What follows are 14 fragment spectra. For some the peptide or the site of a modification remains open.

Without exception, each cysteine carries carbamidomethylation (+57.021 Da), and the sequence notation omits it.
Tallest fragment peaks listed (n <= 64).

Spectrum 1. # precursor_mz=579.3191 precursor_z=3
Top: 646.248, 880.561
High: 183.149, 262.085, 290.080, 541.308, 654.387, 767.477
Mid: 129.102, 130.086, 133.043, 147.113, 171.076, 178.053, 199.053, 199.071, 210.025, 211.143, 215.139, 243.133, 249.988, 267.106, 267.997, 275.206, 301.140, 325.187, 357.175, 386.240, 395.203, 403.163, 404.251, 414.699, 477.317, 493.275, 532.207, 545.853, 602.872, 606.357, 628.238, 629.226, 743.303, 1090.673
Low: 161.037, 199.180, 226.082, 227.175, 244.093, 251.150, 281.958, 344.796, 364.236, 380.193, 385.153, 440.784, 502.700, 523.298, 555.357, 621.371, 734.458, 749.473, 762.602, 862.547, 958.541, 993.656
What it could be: {"CELENPIILIHEKK": "near certain"}
Precursor mass error: +0.9 ppm
Stretches of unproven order: C1-E2
Annotated peaks: y1 = 147.113, y2 = 275.206, y3 = 404.251, y4 = 541.308, y5 = 654.387, y6 = 767.477, y7 = 880.561, y7²⁺ = 440.784, y9²⁺ = 545.853, y10²⁺ = 602.872, b2 = 290.080, b3 = 403.163, b4 = 532.207, b5 = 646.248, b6 = 743.303, y1-H2O = 129.102, y1-NH3 = 130.086, y3-H2O = 386.240, y4-H2O = 523.298, y6-H2O = 749.473, y7-H2O = 862.547, b3-H2O = 385.153, b5-H2O = 628.238, b5-NH3 = 629.226, a1 = 133.043, a2 = 262.085, internal-PI-CO = 183.149, internal-II-CO = 199.180, internal-PI = 211.143, internal-EL-CO = 215.139, internal-EN-H2O = 226.082, internal-II = 227.175, internal-EL = 243.133, internal-EN = 244.093, internal-IH = 251.150, internal-HE = 267.106, internal-NPI = 325.187, internal-LEN = 357.175, internal-LIH = 364.236, internal-IHE = 380.193, internal-HEK = 395.203, internal-ILIH = 477.317, internal-LIHE = 493.275

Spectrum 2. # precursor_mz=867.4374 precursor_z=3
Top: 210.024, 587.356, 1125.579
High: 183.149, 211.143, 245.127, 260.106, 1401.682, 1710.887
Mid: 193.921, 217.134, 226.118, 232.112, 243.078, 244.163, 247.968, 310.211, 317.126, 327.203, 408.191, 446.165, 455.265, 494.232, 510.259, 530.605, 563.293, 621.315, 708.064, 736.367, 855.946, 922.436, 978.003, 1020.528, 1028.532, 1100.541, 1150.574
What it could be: no reliable match

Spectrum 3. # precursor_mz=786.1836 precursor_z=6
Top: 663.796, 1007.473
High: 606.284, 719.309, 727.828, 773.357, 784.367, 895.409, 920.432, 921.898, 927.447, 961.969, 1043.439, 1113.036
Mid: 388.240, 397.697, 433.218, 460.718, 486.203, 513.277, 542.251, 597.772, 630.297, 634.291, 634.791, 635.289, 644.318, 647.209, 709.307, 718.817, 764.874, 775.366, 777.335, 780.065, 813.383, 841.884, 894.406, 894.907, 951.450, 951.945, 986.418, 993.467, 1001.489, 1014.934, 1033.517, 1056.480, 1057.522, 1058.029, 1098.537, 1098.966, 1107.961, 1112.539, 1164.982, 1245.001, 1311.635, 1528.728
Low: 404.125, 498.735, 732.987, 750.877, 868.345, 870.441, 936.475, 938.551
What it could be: {"AREGVMEFLLMNHPLDCPICDQGGECDLQDQSMAFGSDRGR": "near certain"}
Precursor mass error: +2.9 ppm
Stretches of unproven order: A1-V5, L10-H13, P14-D16, P18-I19, D21-Q22, F35-D38, R39-R41
Annotated peaks: y3 = 388.240, y7²⁺ = 397.697, y8²⁺ = 433.218, y9²⁺ = 498.735, y10²⁺ = 542.251, y11²⁺ = 606.284, y12²⁺ = 663.796, y13²⁺ = 727.828, y14²⁺ = 784.367, y15²⁺ = 841.884, y16²⁺ = 921.898, y17²⁺ = 986.418, y18²⁺ = 1014.934, y19²⁺ = 1043.439, y21²⁺ = 1164.982, y22²⁺ = 1245.001, b5 = 513.277, b6 = 644.318, b7 = 773.357, b8 = 920.432, b8²⁺ = 460.718, b9 = 1033.517, b13 = 1528.728, b13²⁺ = 764.874, b16²⁺ = 927.447, b17²⁺ = 1007.473, b19²⁺ = 1112.539, b23³⁺ = 895.409, y6-NH3 = 630.297, y11-NH3²⁺ = 597.772, y13-H2O²⁺ = 718.817, y13-NH3²⁺ = 719.309, y14-H2O²⁺ = 775.366, y20-NH3²⁺ = 1098.966, internal-CDQ = 404.125, internal-PLDC = 486.203, b19²⁺ 13C = 1113.036

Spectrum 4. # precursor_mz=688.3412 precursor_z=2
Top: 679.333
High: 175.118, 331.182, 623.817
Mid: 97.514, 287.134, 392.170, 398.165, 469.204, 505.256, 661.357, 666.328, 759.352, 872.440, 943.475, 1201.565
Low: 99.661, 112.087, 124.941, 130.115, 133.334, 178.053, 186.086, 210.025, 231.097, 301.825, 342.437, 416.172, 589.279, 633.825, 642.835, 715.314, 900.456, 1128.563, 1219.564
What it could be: {"ETGQALDRLGCR": "near certain"}
Precursor mass error: +0.3 ppm
Stretches of unproven order: G3-Q4, A5-D7, G10-C11
Annotated peaks: y1 = 175.118, y3 = 392.170, y4 = 505.256, y5 = 661.357, y11²⁺ = 623.817, b2 = 231.097, b4 = 416.172, b7 = 715.314, b11 = 1201.565, y6-NH3 = 759.352, y7-NH3 = 872.440, y8-NH3 = 943.475, y10-NH3 = 1128.563, b4-H2O = 398.165, b5-H2O = 469.204, parent-H2O²⁺ = 679.333, internal-GQ = 186.086, internal-TGQ = 287.134, immonium R-NH3 = 112.087

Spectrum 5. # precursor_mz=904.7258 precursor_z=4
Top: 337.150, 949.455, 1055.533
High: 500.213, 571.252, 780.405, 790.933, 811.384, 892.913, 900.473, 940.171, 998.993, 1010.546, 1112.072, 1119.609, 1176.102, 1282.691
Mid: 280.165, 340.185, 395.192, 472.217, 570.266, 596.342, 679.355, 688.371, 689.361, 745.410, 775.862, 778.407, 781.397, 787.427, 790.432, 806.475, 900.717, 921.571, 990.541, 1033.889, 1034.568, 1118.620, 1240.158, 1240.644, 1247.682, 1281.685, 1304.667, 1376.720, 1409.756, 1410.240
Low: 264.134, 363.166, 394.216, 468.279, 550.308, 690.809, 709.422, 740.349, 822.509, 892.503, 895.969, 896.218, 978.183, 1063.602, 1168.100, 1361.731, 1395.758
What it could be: {"QPQYAPLPIEKQILVIYAAVNGFCDRMPLDR": "near certain"}
Precursor mass error: -0.0 ppm
Stretches of unproven order: Q1-Y4, A5-L7, P8-I9, N21-D25, R26-R31
Annotated peaks: y6 = 787.427, y6²⁺ = 394.216, y11²⁺ = 690.809, y12²⁺ = 740.349, y13²⁺ = 775.862, y14²⁺ = 811.384, y15²⁺ = 892.913, y16²⁺ = 949.455, y17²⁺ = 998.993, y18²⁺ = 1055.533, y19²⁺ = 1112.072, y20²⁺ = 1176.102, y21²⁺ = 1240.158, y22²⁺ = 1304.667, y24²⁺ = 1409.756, y24³⁺ = 940.171, y27³⁺ = 1033.889, b3-NH3 = 337.150, b4-NH3 = 500.213, b5-H2O = 570.266, b5-NH3 = 571.252, b7-H2O = 780.405, b7-NH3 = 781.397, b9-H2O = 990.541, b11-H2O = 1247.682, b12-NH3 = 1376.720, b12-H2O²⁺ = 688.371, b13-NH3²⁺ = 745.410, parent-NH3⁴⁺ = 900.473, internal-PIE = 340.185, internal-QYA = 363.166, internal-PIEK = 468.279, internal-PIEKQ = 596.342, internal-PIEKQI = 709.422, parent-NH3⁴⁺ 13C = 900.717, y21²⁺ 13C = 1240.644, y24²⁺ 13C = 1410.240

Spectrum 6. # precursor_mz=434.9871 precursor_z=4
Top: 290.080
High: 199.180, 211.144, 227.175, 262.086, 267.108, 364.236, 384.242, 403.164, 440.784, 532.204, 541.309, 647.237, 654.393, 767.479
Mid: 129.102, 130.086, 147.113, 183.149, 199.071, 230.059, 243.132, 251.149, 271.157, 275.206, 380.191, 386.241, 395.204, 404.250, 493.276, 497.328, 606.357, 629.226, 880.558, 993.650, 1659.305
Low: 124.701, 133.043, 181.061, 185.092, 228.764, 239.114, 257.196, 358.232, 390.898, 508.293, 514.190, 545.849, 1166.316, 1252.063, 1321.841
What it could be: {"CELEDPLILIHEKK": "near certain"}
Precursor mass error: +0.8 ppm
Stretches of unproven order: C1-E2
Annotated peaks: y1 = 147.113, y2 = 275.206, y3 = 404.250, y4 = 541.309, y4²⁺ = 271.157, y5 = 654.393, y6 = 767.479, y6²⁺ = 384.242, y7 = 880.558, y7²⁺ = 440.784, y8 = 993.650, y8²⁺ = 497.328, y9²⁺ = 545.849, y9³⁺ = 364.236, b2 = 290.080, b3 = 403.164, b4 = 532.204, b5 = 647.237, y1-H2O = 129.102, y1-NH3 = 130.086, y2-H2O = 257.196, y3-H2O = 386.241, b4-H2O = 514.190, b5-H2O = 629.226, a1 = 133.043, a2 = 262.086, internal-PL-CO = 183.149, internal-LI-CO = 199.180, internal-PL = 211.144, internal-LI = 227.175, internal-HE-CO = 239.114, internal-EL = 243.132, internal-IH = 251.149, internal-HE = 267.108, internal-IHE = 380.191, internal-HEK = 395.204, internal-LIHE = 493.276, internal-IHEK = 508.293

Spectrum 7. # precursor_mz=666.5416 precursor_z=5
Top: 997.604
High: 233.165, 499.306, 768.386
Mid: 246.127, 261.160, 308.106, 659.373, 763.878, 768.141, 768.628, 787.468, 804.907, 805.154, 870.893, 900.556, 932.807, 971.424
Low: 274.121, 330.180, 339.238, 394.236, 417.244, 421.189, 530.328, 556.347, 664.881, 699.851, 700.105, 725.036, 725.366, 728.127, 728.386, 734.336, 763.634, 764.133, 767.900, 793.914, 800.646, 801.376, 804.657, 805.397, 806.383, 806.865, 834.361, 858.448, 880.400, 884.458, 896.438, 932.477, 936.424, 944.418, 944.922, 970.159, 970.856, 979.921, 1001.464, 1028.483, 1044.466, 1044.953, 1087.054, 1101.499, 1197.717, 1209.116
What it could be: {"LFCISGHVNKPCTVEEEMSIPLKELIER": "near certain"}
Precursor mass error: +1.5 ppm
Stretches of unproven order: L1-F2, S5-G6, H7-N9, P11-V14, S19-I20, I26-R28
Annotated peaks: y3 = 417.244, y4 = 530.328, y5 = 659.373, y6 = 787.468, y6²⁺ = 394.236, y7 = 900.556, y8 = 997.604, y8²⁺ = 499.306, y10 = 1197.717, y11²⁺ = 664.881, y13²⁺ = 793.914, y14²⁺ = 858.448, y18²⁺ = 1087.054, y18³⁺ = 725.036, y22³⁺ = 884.458, y24³⁺ = 932.477, y25³⁺ = 970.159, b2 = 261.160, b3 = 421.189, b9 = 1028.483, b8-H2O = 896.438, b19-NH3²⁺ = 1101.499, a2 = 233.165, internal-CI-CO = 246.127, internal-CI = 274.121, internal-FC = 308.106, internal-PLK = 339.238, y18³⁺ 13C = 725.366, y24³⁺ 13C = 932.807

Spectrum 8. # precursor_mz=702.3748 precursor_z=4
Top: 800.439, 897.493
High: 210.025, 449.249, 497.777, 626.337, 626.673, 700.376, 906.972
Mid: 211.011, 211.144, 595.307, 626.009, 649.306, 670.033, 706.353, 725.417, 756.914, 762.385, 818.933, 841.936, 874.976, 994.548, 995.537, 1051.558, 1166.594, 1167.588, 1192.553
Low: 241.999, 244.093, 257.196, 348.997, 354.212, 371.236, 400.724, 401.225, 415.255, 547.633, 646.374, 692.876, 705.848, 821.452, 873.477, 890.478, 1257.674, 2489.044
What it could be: none found

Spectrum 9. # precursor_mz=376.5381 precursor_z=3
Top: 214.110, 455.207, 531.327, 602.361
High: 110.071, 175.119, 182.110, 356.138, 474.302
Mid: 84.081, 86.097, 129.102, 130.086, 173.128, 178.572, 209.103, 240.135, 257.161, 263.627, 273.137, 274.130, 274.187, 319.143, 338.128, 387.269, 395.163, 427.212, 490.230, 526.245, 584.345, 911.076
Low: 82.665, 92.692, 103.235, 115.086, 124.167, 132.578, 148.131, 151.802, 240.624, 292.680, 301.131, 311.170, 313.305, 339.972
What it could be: {"HAM[Oxidation]VASGALVR": "near certain"}
Precursor mass error: +0.7 ppm
Stretches of unproven order: H1-A2, S6-A8
Annotated peaks: y1 = 175.119, y2 = 274.187, y3 = 387.269, y6 = 602.361, b2 = 209.103, b3 = 356.138, b3²⁺ = 178.572, b4 = 455.207, b5 = 526.245, b5²⁺ = 263.627, y2-NH3 = 257.161, y6-H2O = 584.345, y6-H2O²⁺ = 292.680, b3-H2O = 338.128, a4 = 427.212, immonium L/I = 86.097, immonium H = 110.071

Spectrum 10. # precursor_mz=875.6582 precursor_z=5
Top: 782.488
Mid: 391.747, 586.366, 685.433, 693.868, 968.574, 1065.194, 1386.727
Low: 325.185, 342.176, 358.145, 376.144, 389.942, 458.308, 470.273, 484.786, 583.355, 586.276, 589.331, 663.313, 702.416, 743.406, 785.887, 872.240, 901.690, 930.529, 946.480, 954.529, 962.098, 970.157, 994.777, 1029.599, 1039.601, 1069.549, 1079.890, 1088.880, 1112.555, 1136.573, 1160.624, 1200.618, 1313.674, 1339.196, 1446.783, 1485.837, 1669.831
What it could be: {"VGNAKLEEIDMLQEVTKQIEGHTICALGDAAAWPVQGLIR": "near certain"}
Precursor mass error: +0.8 ppm
Stretches of unproven order: V1-A4, E7-I9, M11-L12, Q13-E14, T16-I24, L27-D29, G37-R40
Annotated peaks: y4 = 458.308, y5 = 586.366, y6 = 685.433, y7 = 782.488, y7²⁺ = 391.747, y8 = 968.574, y8²⁺ = 484.786, y9 = 1039.601, b4 = 342.176, b5 = 470.273, b6 = 583.355, b9 = 954.529, b10 = 1069.549, b12 = 1313.674, b14²⁺ = 785.887, b15 = 1669.831, b24²⁺ = 1339.196, b25³⁺ = 946.480, b26³⁺ = 970.157, b29³⁺ = 1065.194, b30³⁺ = 1088.880, b31³⁺ = 1112.555, parent-NH3⁵⁺ = 872.240, internal-PVQ = 325.185

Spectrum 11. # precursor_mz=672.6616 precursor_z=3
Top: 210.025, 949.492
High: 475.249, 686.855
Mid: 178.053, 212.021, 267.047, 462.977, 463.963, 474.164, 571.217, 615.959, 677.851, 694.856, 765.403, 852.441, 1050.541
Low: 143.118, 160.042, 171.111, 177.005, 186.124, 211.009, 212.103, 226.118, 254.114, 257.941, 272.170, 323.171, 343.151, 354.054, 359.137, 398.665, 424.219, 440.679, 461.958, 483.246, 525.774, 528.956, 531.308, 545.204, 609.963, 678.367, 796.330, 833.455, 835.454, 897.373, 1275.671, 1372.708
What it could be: none found

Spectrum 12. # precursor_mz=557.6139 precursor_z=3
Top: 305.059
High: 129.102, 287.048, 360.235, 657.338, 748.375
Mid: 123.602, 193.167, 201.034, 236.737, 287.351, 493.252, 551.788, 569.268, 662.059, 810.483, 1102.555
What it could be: unidentified

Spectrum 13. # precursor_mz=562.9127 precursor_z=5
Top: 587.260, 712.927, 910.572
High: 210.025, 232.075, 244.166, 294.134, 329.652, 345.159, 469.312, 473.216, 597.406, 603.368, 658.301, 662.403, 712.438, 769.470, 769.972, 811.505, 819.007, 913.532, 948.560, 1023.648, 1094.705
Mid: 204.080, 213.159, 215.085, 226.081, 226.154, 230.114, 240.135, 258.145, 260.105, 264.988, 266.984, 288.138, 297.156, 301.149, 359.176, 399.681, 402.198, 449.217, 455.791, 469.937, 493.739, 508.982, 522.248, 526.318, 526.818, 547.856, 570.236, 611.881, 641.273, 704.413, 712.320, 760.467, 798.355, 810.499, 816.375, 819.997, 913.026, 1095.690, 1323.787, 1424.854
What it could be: {"CALQNAASVAGMVLTTQAIVVDKPKPK": "near certain"}
Precursor mass error: +2.7 ppm
Stretches of unproven order: C1-A2, A7-S8, G11-M12, P24-K25, P26-K27
Annotated peaks: y2 = 244.166, y4 = 469.312, y5 = 597.406, y6 = 712.438, y7 = 811.505, y8 = 910.572, y8²⁺ = 455.791, y9 = 1023.648, y10 = 1094.705, y10²⁺ = 547.856, y11²⁺ = 611.881, y12 = 1323.787, y12²⁺ = 662.403, y13 = 1424.854, y13²⁺ = 712.927, y14²⁺ = 769.470, y15²⁺ = 819.007, y17²⁺ = 913.026, y18²⁺ = 948.560, b2 = 232.075, b3 = 345.159, b4 = 473.216, b5 = 587.260, b6 = 658.301, b8 = 816.375, y2-H2O = 226.154, y11-NH3²⁺ = 603.368, y13-NH3²⁺ = 704.413, y14-H2O²⁺ = 760.467, y15-NH3²⁺ = 810.499, b5-NH3 = 570.236, b6-NH3 = 641.273, b7-NH3 = 712.320, b8-H2O = 798.355, a2 = 204.080, internal-VL = 213.159, internal-TQ = 230.114, internal-ASV-H2O = 240.135, internal-ASV = 258.145, internal-AGM = 260.105, internal-GMV = 288.138, internal-TQA = 301.149, internal-VAGM = 359.176, internal-TTQA = 402.198, y14²⁺ 13C = 769.972, y17²⁺ 13C = 913.532, y10 13C = 1095.690

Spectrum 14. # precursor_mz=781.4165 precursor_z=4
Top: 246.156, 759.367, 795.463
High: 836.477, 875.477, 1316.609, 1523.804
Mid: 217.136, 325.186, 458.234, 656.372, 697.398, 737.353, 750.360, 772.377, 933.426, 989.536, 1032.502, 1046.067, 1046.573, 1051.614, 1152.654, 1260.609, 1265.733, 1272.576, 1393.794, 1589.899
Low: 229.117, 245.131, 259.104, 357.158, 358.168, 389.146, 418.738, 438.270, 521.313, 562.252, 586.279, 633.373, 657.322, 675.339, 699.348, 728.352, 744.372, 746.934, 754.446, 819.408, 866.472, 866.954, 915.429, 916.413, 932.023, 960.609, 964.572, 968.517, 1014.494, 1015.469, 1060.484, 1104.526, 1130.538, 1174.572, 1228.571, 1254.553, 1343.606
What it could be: {"LMTSELSGNVIDICPVGALTSKPFAFKAR": "near certain"}
Precursor mass error: +2.1 ppm
Stretches of unproven order: L1-M2, T3-E5, S7-N9, G17-A18, P23-A25, F26-K27, A28-R29
Annotated peaks: y2 = 246.156, y4 = 521.313, y7 = 836.477, y7²⁺ = 418.738, y8 = 964.572, y9 = 1051.614, y10 = 1152.654, y11 = 1265.733, y11²⁺ = 633.373, y13 = 1393.794, y13²⁺ = 697.398, y14²⁺ = 746.934, y15 = 1589.899, y15²⁺ = 795.463, y16²⁺ = 875.477, y17²⁺ = 932.023, y18²⁺ = 989.536, y19²⁺ = 1046.067, b2 = 245.131, b5 = 562.252, b6 = 675.339, b9 = 933.426, b10 = 1032.502, b12 = 1260.609, y16-H2O²⁺ = 866.472, y16-NH3²⁺ = 866.954, b6-H2O = 657.322, b7-H2O = 744.372, b9-H2O = 915.429, b9-NH3 = 916.413, b10-H2O = 1014.494, b10-NH3 = 1015.469, a2 = 217.136, internal-ID = 229.117, internal-SGN = 259.104, internal-PVGA = 325.186, internal-CPV = 357.158, internal-SGNV = 358.168, internal-DIC = 389.146, internal-PVGAL = 438.270, y19²⁺ 13C = 1046.573

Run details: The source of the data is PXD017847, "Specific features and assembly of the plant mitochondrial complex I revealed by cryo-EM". The sample originates from Brassica oleracea var. botrytis. Structural study of plant mitochondrial complex I from cauliflower by cryo-electron microscopy, including the carbonic anhydrase domain and an assembly intermediate bound to GLDH. Shotgun proteomics of the purified complex I fraction was used to confirm its protein composition; a single run was deposited. Purified mitochondrial complex I fraction, trypsin digestion, nanoLC-ESI-MS/MS on a Q Exactive Plus, searched against Arabidopsis TAIR10 and Brassica UniProtKB databases, label-free quantification.